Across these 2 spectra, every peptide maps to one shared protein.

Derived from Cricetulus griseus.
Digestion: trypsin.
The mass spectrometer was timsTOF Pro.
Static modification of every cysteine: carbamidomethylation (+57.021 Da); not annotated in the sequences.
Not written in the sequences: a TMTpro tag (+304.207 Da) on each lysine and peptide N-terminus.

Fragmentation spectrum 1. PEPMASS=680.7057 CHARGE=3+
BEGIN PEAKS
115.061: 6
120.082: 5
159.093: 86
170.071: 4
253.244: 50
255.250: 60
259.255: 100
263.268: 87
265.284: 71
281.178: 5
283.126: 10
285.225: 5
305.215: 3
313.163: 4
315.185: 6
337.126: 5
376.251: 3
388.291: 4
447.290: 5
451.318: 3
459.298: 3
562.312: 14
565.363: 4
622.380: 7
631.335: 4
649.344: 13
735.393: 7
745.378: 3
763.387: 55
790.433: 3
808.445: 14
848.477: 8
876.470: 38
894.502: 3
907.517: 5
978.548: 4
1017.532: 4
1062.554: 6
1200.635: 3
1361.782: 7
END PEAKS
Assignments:
* 451.318 = y1
* 565.363 = y2
* 622.380 = y3
* 808.445 = y5
* 907.517 = y6
* 978.548 = y7
* 376.251 = b1
* 447.290 = b2
* 562.312 = b3
* 649.344 = b4
* 763.387 = b5
* 876.470 = b6
* 1062.554 = b7
* 790.433 = y5-H2O
* 631.335 = b4-H2O
* 745.378 = b5-H2O
* 735.393 = a5
* 848.477 = a6
* 159.093 = Imm-W
* 305.215 = tag ion
Peptide matches:
1. AADSNLWAVEGGNK, 99%

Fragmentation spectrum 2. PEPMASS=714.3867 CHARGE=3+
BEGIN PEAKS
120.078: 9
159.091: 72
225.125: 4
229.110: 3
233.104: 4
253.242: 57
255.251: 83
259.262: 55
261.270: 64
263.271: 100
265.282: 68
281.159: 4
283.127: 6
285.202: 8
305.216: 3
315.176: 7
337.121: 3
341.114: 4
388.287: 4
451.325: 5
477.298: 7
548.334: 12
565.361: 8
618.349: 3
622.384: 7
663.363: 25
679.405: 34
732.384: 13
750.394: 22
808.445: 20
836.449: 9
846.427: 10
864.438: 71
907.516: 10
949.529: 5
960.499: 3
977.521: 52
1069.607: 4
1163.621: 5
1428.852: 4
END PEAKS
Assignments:
* 565.361 = y2
* 622.384 = y3
* 679.405 = y4
* 808.445 = y5
* 907.516 = y6
* 477.298 = b2
* 548.334 = b3
* 663.363 = b4
* 750.394 = b5
* 864.438 = b6
* 977.521 = b7
* 732.384 = b5-H2O
* 846.427 = b6-H2O
* 960.499 = b7-NH3
* 949.529 = a7
* 159.091 = Imm-W
* 305.216 = tag ion
Peptide matches:
1. TAADSNLWAVEGGNK, 99%

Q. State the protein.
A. Prenylcysteine oxidase 1 (Pcyox1, G3HXK8).

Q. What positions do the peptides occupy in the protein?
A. TAADSNLWAVEGGNK (241-255), AADSNLWAVEGGNK (242-255).

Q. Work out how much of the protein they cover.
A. Coverage: 15 of 505 residues, 3%.